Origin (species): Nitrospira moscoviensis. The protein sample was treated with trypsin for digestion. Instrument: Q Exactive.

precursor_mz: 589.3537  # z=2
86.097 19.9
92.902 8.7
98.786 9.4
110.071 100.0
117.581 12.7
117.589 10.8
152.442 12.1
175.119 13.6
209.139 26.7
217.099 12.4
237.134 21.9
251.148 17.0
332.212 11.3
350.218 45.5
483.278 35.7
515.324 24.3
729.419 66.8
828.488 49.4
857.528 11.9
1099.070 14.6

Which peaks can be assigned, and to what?
imm(L/I) = 86.097, imm(H) = 110.071, y(1) = 175.119, internal HV-CO = 209.139, internal HV = 237.134, internal LH = 251.148, b(3)-H2O = 332.212, b(3) = 350.218, y(9)++ = 483.278, y(5) = 515.324, y(7) = 729.419, y(8) = 828.488

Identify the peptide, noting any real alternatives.
VLHVVDVAGLR
Probability: 99%
Could also be: nothing close

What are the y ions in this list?
y1, y5, y7, y8 and y9.

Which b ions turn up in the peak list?
b3.